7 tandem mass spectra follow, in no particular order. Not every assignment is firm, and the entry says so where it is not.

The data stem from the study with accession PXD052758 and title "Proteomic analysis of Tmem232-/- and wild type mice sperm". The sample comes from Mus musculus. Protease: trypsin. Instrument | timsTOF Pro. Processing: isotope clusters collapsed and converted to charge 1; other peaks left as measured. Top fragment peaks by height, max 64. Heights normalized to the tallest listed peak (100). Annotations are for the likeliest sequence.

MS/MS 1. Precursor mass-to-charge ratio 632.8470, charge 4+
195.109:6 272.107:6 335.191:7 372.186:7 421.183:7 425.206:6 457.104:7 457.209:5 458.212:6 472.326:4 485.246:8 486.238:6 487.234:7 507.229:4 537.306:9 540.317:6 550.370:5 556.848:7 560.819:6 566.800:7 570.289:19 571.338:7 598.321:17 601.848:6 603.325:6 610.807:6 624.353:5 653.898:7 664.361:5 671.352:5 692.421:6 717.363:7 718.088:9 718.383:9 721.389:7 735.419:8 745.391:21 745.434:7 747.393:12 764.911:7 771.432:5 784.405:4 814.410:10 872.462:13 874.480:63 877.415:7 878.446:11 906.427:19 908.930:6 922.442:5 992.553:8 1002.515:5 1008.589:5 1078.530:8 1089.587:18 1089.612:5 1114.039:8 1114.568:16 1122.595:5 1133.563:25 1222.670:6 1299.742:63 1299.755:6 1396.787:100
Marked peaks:
472.326: y(4)
485.246: b(4)
566.800: b(9)^2+
598.321: b(5)
601.848: y(10)^2+
745.391: b(6)
745.434: y(6)
874.480: y(7)
1089.612: y(9)
1114.568: b(9)-18
1299.742: y(11)
1396.787: y(12)
Match: M[Oxidation]LLE[Dehydrated]LFC[Carbamidomethyl]KVPPLSKEC[Carbamidomethyl]LIALR (confidence 85%)
Modifications: oxidation on M1, dehydration on E4, carbamidomethylation on C7 and carbamidomethylation on C16; Chemical formula: C115H194N28O29S3; Protein: Glutathione S-transferase omega-2 (Gsto2, Q8K2Q2)

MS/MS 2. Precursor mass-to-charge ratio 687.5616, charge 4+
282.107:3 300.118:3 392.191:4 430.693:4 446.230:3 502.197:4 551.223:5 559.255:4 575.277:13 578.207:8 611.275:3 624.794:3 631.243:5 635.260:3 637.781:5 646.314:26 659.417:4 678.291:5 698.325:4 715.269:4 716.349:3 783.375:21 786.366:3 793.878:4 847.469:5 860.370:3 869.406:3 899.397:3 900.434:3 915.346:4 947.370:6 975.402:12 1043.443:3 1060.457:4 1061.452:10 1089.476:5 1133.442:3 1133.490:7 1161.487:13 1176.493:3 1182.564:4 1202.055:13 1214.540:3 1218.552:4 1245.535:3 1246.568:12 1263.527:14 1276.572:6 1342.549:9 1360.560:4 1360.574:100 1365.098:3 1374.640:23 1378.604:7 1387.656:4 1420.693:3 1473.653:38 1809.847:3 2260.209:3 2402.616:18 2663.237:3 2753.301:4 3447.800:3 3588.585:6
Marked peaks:
282.107: int. PSD-18
300.118: int. PSD
392.191: y(7)^2+
430.693: b(7)^2+
446.230: y(4)
502.197: b(4)
575.277: y(5)
578.207: int. PSDYD
631.243: b(5)
637.781: b(10)^2+
646.314: y(6)
715.269: b(6)-17
783.375: y(7)
786.366: b(13)^2+
793.878: y(14)^2+
860.370: b(7)
975.402: b(8)
1043.443: y(9)-18
1061.452: y(9)
1133.490: a(9)
1161.487: b(9)
1176.493: y(10)
1245.535: y(11)-18
1263.527: y(11)
1342.549: y(12)-18
1360.574: y(12)
1387.656: b(11)
1473.653: y(13)
Match: M[Oxidation]DKE[Dehydrated]ETKDWILPSDYDHAEAEAR (confidence 35%); or M[Oxidation]D[Dehydrated]KEETKDWILPSDYDHAEAEAR (confidence 30%); or M[Oxidation]DKEE[Dehydrated]TKDWILPSDYDHAEAEAR (confidence 20%)
Too few site-determining ions to place the modification firmly.
Protein: Calumenin (Calu, O35887)

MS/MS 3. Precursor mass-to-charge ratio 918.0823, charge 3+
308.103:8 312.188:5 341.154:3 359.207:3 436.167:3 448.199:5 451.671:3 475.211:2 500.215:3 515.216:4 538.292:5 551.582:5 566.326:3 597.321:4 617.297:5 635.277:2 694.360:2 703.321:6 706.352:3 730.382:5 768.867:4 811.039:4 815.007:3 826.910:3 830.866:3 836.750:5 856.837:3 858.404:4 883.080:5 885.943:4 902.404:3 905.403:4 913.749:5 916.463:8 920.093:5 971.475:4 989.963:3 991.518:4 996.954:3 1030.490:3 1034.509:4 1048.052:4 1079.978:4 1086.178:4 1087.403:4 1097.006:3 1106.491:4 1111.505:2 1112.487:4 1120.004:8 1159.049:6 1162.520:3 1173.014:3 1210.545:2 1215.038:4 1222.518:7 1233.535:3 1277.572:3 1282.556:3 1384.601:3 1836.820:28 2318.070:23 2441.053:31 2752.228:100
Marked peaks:
312.188: b(3)
448.199: y(4)
597.321: b(6)
856.837: y(14)^2+
1030.490: b(19)^2+
1087.403: y(9)
1120.004: y(20)-18^2+
1210.545: b(22)^2+
1277.572: y(23)^2+
2441.053: y(22)
2752.228: precursor
Match: TPLPSTSAAITINC[Carbamidomethyl]HTC[Carbamidomethyl]AYMNDDAK (confidence 85%)
Modifications: carbamidomethylation on C14 and carbamidomethylation on C17; Chemical formula: C114H182N32O41S3; Protein: Acrosomal protein SP-10 (Acrv1, P50289); Cleavage: one end was not made by the enzyme

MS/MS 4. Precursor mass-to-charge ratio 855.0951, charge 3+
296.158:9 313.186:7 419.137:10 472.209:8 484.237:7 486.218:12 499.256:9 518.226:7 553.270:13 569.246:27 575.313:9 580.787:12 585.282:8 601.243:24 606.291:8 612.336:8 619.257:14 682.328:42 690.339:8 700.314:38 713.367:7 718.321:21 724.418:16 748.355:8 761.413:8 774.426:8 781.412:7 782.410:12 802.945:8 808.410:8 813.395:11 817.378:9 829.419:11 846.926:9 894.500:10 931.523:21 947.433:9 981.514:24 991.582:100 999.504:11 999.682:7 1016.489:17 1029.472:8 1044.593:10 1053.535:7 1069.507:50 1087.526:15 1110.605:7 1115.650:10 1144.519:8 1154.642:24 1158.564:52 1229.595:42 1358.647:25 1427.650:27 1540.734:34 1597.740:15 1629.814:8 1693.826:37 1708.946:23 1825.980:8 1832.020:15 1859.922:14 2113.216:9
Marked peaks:
499.256: b(6)
782.410: b(9)-18
1016.489: b(11)
1069.507: b(12)-18
1087.526: b(12)
1158.564: b(13)
1229.595: b(14)
1358.647: b(15)
1427.650: b(16)-18
1540.734: b(17)-18
Match: TGPAATTLSDTAAAESLVDSSEVTVIG (confidence 90%)
Modifications: none; Chemical formula: C107H179N27O45; Protein: Protein disulfide-isomerase (P4hb, P09103); Cleavage: one end was not made by the enzyme

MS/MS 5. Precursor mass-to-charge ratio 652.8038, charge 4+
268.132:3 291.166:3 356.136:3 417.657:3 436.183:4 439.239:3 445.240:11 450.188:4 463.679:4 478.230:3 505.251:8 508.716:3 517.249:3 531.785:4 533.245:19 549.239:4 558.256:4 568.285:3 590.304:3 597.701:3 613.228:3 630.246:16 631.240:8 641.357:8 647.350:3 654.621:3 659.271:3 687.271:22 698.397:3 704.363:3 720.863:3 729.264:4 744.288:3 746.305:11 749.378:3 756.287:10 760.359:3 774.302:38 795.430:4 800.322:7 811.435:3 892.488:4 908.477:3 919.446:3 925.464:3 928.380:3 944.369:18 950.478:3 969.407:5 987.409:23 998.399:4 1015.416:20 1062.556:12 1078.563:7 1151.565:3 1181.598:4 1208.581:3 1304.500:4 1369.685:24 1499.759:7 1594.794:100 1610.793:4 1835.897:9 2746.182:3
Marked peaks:
291.166: y(3)
445.240: y(5)
531.785: y(12)^2+
641.357: y(7)
720.863: y(16)^2+
749.378: y(17)^2+
756.287: b(8)-17
795.430: y(9)
892.488: y(10)
1062.556: y(12)
1181.598: y(13)-18
1369.685: y(15)
1610.793: y(18)
1835.897: y(21)
Match: GDRGENGSPGAP[Oxidation]GAP[Oxidation]GHP[Oxidation]GPPGPVGPSGK (confidence 25%); or GDRGENGSP[Oxidation]GAPGAP[Oxidation]GHP[Oxidation]GPPGPVGPSGK (confidence 10%)
Too few site-determining ions to place the modification firmly.

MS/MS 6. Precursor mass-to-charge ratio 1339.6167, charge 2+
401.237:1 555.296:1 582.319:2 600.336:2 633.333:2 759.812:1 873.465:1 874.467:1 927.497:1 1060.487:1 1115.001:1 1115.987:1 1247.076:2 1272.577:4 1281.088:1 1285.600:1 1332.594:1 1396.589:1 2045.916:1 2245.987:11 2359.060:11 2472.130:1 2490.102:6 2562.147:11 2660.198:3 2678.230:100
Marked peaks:
401.237: b(4)
582.319: b(6)-18
600.336: b(6)
633.333: y(6)
873.465: b(9)
1115.001: b(23)-17^2+
1272.577: b(26)-17^2+
1281.088: b(26)^2+
1396.589: y(13)
2045.916: b(21)
2245.987: b(23)
2359.060: b(24)
2472.130: b(25)-18
2490.102: b(25)
2678.230: precursor
Match: ISSIQATTAAGSGHPTSC[Carbamidomethyl]C[Carbamidomethyl]SAAEIMAV (confidence 90%)
Modifications: carbamidomethylation on C18 and carbamidomethylation on C19; Chemical formula: C108H180N32O41S3; Protein: Transketolase (Tkt, P40142); Cleavage: one end was not made by the enzyme

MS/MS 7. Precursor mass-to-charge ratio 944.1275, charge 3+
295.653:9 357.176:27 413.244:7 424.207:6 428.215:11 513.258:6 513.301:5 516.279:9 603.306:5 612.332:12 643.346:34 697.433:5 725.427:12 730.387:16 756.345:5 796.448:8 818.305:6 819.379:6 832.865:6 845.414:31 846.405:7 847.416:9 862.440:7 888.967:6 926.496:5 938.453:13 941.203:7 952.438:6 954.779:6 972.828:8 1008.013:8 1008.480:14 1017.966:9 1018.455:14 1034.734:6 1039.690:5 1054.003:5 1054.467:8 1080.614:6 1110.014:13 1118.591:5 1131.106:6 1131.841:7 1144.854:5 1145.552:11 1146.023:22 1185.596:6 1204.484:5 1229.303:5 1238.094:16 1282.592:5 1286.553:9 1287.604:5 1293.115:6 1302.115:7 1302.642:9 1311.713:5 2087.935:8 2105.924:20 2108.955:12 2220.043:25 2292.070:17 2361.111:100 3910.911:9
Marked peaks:
357.176: b(3)
612.332: b(6)
643.346: y(6)
725.427: b(7)
730.387: y(7)
796.448: b(8)
832.865: y(14)^2+
845.414: y(8)
938.453: precursor-17^3+
1008.480: y(9)
1017.966: y(17)^2+
1110.014: y(19)^2+
1145.552: y(20)^2+
1286.553: y(11)
1293.115: y(23)-17^2+
2087.935: y(18)-18
2105.924: y(18)
2361.111: y(21)
Match: VEQIAAIAQELNELDYYDSPSVNAR + a sodium ion in place of a proton (+21.982 Da) (site open) (confidence 90%)
Protein: Alpha-actinin-1 (Actn1, Q7TPR4)